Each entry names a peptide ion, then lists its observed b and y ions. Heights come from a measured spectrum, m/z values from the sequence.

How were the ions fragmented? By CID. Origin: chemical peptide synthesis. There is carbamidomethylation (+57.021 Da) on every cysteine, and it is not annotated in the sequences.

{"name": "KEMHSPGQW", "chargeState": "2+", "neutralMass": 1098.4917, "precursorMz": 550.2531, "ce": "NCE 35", "ions": [[205.097, 7, "y_1"], [258.145, 2, "b_2"], [307.142, 1, "b_5²⁺"], [333.156, 3, "y_2"], [356.164, 1, "y_6²⁺"], [384.179, 2, "b_7²⁺"], [389.185, 5, "b_3"], [390.177, 3, "y_3"], [421.684, 2, "y_7²⁺"], [448.208, 100, "b_8²⁺"], [486.206, 2, "y_8²⁺"], [487.230, 55, "y_4"], [526.244, 46, "b_4"], [574.262, 33, "y_5"], [613.276, 40, "b_5"], [710.329, 3, "b_6"], [711.321, 11, "y_6"], [767.350, 7, "b_7"], [842.361, 8, "y_7"], [895.409, 24, "b_8"], [971.404, 9, "y_8"]]}

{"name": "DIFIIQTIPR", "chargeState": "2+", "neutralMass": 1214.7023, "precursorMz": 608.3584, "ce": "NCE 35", "ions": [[175.119, 3, "y_1"], [229.118, 10, "b_2"], [272.172, 100, "y_2"], [364.227, 3, "y_6²⁺"], [376.187, 37, "b_3"], [385.256, 45, "y_3"], [420.769, 3, "y_7²⁺"], [486.303, 42, "y_4"], [489.271, 64, "b_4"], [494.303, 56, "y_8²⁺"], [550.845, 11, "y_9²⁺"], [614.362, 30, "y_5"], [727.446, 80, "y_6"], [730.413, 17, "b_6"], [831.461, 39, "b_7"], [840.530, 28, "y_7"], [944.545, 57, "b_8"], [987.599, 24, "y_8"], [1041.598, 5, "b_9"], [1100.683, 1, "y_9"]]}

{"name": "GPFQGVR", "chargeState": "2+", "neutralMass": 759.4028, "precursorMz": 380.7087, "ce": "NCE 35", "ions": [[155.081, 30, "b_2"], [175.119, 21, "y_1"], [230.137, 1, "y_4²⁺"], [274.187, 24, "y_2"], [302.150, 33, "b_3"], [303.672, 50, "y_5²⁺"], [331.209, 100, "y_3"], [352.198, 34, "y_6²⁺"], [430.208, 35, "b_4"], [459.267, 73, "y_4"], [487.230, 3, "b_5"], [586.298, 8, "b_6"], [606.336, 86, "y_5"], [703.389, 1, "y_6"]]}

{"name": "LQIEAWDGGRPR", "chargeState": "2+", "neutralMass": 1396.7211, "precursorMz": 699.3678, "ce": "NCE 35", "ions": [[242.150, 9, "b_2"], [272.172, 9, "y_2"], [329.175, 1, "y_6²⁺"], [355.234, 4, "b_3"], [422.215, 1, "y_7²⁺"], [428.273, 3, "y_3"], [457.733, 17, "y_8²⁺"], [484.277, 5, "b_4"], [485.294, 2, "y_4"], [522.255, 2, "y_9²⁺"], [542.316, 100, "y_5"], [555.314, 5, "b_5"], [578.797, 9, "y_10²⁺"], [612.312, 1, "b_11²⁺"], [642.826, 2, "y_11²⁺"], [657.343, 8, "y_6"], [741.393, 5, "b_6"], [843.422, 3, "y_7"], [856.420, 23, "b_7"], [913.441, 1, "b_8"], [914.459, 6, "y_8"], [1043.502, 3, "y_9"], [1126.564, 11, "b_10"], [1156.586, 2, "y_10"], [1223.617, 1, "b_11"]]}

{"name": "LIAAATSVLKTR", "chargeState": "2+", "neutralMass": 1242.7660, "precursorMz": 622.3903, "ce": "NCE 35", "ions": [[175.119, 1, "y_1"], [227.175, 12, "b_2"], [276.167, 8, "y_2"], [298.213, 12, "b_3"], [352.227, 1, "y_6²⁺"], [369.250, 6, "b_4"], [402.751, 3, "y_7²⁺"], [404.262, 14, "y_3"], [438.269, 6, "y_8²⁺"], [440.287, 7, "b_5"], [473.788, 18, "y_9²⁺"], [509.306, 100, "y_10²⁺"], [517.346, 20, "y_4"], [535.334, 3, "b_11²⁺"], [541.334, 3, "b_6"], [565.848, 17, "y_11²⁺"], [616.414, 12, "y_5"], [628.366, 1, "b_7"], [703.446, 29, "y_6"], [727.435, 3, "b_8"], [804.494, 54, "y_7"], [840.519, 2, "b_9"], [875.531, 42, "y_8"], [946.568, 22, "y_9"], [968.614, 2, "b_10"], [1017.605, 50, "y_10"], [1069.662, 3, "b_11"], [1130.689, 1, "y_11"]]}

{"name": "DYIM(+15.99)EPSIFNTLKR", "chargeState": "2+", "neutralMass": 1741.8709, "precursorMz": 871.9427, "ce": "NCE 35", "ions": [[279.098, 4, "b_2"], [303.214, 1, "y_2"], [392.182, 6, "b_3"], [416.298, 2, "y_3"], [446.274, 1, "y_7²⁺"], [517.346, 2, "y_4"], [538.317, 6, "y_9²⁺"], [539.217, 9, "b_4"], [602.838, 2, "y_10²⁺"], [631.389, 6, "y_5"], [668.260, 8, "b_5"], [676.356, 19, "y_11²⁺"], [732.898, 17, "y_12²⁺"], [765.312, 1, "b_6"], [778.457, 16, "y_6"], [784.887, 1, "b_13²⁺"], [814.429, 38, "y_13²⁺"], [852.344, 1, "b_7"], [891.541, 3, "y_7"], [965.428, 2, "b_8"], [978.573, 5, "y_8"], [1075.626, 100, "y_9"], [1112.497, 1, "b_9"], [1204.668, 22, "y_10"], [1226.540, 1, "b_10"], [1327.588, 1, "b_11"], [1351.704, 9, "y_11"], [1440.672, 2, "b_12"], [1464.788, 1, "y_12"], [1568.766, 1, "b_13"], [1627.851, 1, "y_13"]]}

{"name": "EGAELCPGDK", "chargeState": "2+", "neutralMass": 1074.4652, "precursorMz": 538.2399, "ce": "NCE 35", "ions": [[187.071, 1, "b_2"], [258.108, 2, "b_3"], [262.140, 2, "y_2"], [288.626, 1, "y_5²⁺"], [319.161, 2, "y_3"], [345.168, 1, "y_6²⁺"], [387.151, 4, "b_4"], [409.689, 3, "y_7²⁺"], [416.214, 100, "y_4"], [445.208, 5, "y_8²⁺"], [473.719, 1, "y_9²⁺"], [500.235, 10, "b_5"], [576.245, 95, "y_5"], [660.266, 7, "b_6"], [689.329, 42, "y_6"], [757.319, 1, "b_7"], [814.340, 1, "b_8"], [818.371, 10, "y_7"], [889.408, 3, "y_8"], [929.367, 1, "b_9"], [946.430, 1, "y_9"]]}

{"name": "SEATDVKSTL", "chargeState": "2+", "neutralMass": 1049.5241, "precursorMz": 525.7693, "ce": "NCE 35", "ions": [[217.082, 50, "b_2"], [233.150, 3, "y_2"], [288.119, 22, "b_3"], [320.182, 3, "y_3"], [366.182, 1, "b_7²⁺"], [382.213, 1, "y_7²⁺"], [389.167, 15, "b_4"], [409.698, 1, "b_8²⁺"], [417.732, 10, "y_8²⁺"], [448.277, 34, "y_4"], [460.222, 8, "b_9²⁺"], [482.253, 2, "y_9²⁺"], [504.194, 17, "b_5"], [547.345, 28, "y_5"], [603.262, 20, "b_6"], [662.372, 36, "y_6"], [731.357, 5, "b_7"], [763.420, 47, "y_7"], [818.389, 6, "b_8"], [834.457, 100, "y_8"], [919.437, 24, "b_9"], [963.499, 1, "y_9"]]}

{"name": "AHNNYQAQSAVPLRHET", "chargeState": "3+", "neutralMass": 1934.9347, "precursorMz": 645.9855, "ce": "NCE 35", "ions": [[193.587, 1, "y_3²⁺"], [209.103, 7, "b_2"], [219.098, 1, "b_4²⁺"], [249.108, 1, "y_2"], [300.630, 1, "b_5²⁺"], [323.146, 1, "b_3"], [328.180, 1, "y_5²⁺"], [364.659, 1, "b_6²⁺"], [376.706, 20, "y_6²⁺"], [386.167, 3, "y_3"], [400.178, 4, "b_7²⁺"], [426.240, 6, "y_7²⁺"], [437.189, 2, "b_4"], [461.759, 4, "y_8²⁺"], [464.207, 4, "b_8²⁺"], [505.275, 4, "y_9²⁺"], [507.723, 6, "b_9²⁺"], [542.268, 3, "y_4"], [543.242, 11, "b_10²⁺"], [569.304, 3, "y_10²⁺"], [592.776, 12, "b_11²⁺"], [600.253, 9, "b_5"], [604.823, 5, "y_11²⁺"], [655.352, 2, "y_5"], [668.852, 1, "y_12²⁺"], [697.844, 1, "b_13²⁺"], [728.311, 8, "b_6"], [750.384, 6, "y_13²⁺"], [752.405, 100, "y_6"], [775.895, 4, "b_14²⁺"], [799.348, 7, "b_7"], [807.405, 11, "y_14²⁺"], [844.424, 10, "b_15²⁺"], [851.473, 13, "y_7"], [864.427, 73, "y_15²⁺"], [908.945, 1, "b_16²⁺"], [922.510, 6, "y_8"], [927.407, 5, "b_8"], [932.956, 1, "y_16²⁺"], [1009.543, 8, "y_9"], [1014.439, 2, "b_9"], [1085.476, 9, "b_10"], [1137.601, 1, "y_10"], [1184.544, 8, "b_11"], [1208.638, 1, "y_11"], [1336.697, 1, "y_12"], [1394.681, 1, "b_13"], [1499.760, 1, "y_13"]]}

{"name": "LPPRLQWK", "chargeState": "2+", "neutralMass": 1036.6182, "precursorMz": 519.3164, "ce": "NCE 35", "ions": [[147.113, 1, "y_1"], [211.144, 6, "b_2"], [289.195, 1, "b_5²⁺"], [308.197, 1, "b_3"], [333.192, 8, "y_2"], [353.224, 1, "b_6²⁺"], [414.248, 8, "y_6²⁺"], [446.264, 5, "b_7²⁺"], [461.251, 2, "y_3"], [462.774, 100, "y_7²⁺"], [464.298, 5, "b_4"], [574.335, 2, "y_4"], [577.382, 3, "b_5"], [705.441, 16, "b_6"], [730.436, 2, "y_5"], [827.489, 53, "y_6"], [891.520, 13, "b_7"], [924.541, 3, "y_7"]]}

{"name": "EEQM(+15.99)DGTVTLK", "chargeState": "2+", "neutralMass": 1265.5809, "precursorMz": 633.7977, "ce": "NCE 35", "ions": [[259.092, 3, "b_2"], [260.197, 21, "y_2"], [281.184, 1, "y_5²⁺"], [361.245, 100, "y_3"], [387.151, 3, "b_3"], [440.726, 2, "y_8²⁺"], [460.313, 33, "y_4"], [504.755, 67, "y_9²⁺"], [534.186, 3, "b_4"], [561.361, 11, "y_5"], [569.276, 5, "y_10²⁺"], [618.382, 43, "y_6"], [649.213, 3, "b_5"], [706.235, 1, "b_6"], [733.409, 50, "y_7"], [807.283, 2, "b_7"], [880.444, 36, "y_8"], [906.351, 9, "b_8"], [1007.399, 4, "b_9"], [1008.503, 9, "y_9"], [1120.483, 14, "b_10"], [1137.546, 1, "y_10"]]}

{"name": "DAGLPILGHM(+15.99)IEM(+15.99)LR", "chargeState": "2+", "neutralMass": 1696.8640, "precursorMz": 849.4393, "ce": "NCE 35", "ions": [[244.093, 2, "b_3"], [288.203, 1, "y_2"], [357.177, 4, "b_4"], [435.238, 3, "y_3"], [454.230, 1, "b_5"], [481.233, 1, "y_7²⁺"], [509.744, 1, "y_8²⁺"], [511.260, 1, "b_10²⁺"], [564.281, 4, "y_4"], [566.286, 5, "y_9²⁺"], [567.314, 5, "b_6"], [622.828, 1, "y_10²⁺"], [632.324, 1, "b_12²⁺"], [671.354, 100, "y_11²⁺"], [677.365, 5, "y_5"], [680.398, 5, "b_7"], [727.897, 6, "y_12²⁺"], [737.419, 3, "b_8"], [756.407, 11, "y_13²⁺"], [762.383, 1, "b_14²⁺"], [791.926, 30, "y_14²⁺"], [824.400, 7, "y_6"], [874.478, 5, "b_9"], [961.459, 11, "y_7"], [1018.481, 34, "y_8"], [1021.514, 3, "b_10"], [1131.565, 15, "y_9"], [1134.598, 3, "b_11"], [1244.649, 3, "y_10"], [1263.640, 4, "b_12"], [1341.702, 30, "y_11"], [1410.676, 1, "b_13"], [1454.786, 1, "y_12"], [1511.807, 1, "y_13"], [1523.760, 2, "b_14"]]}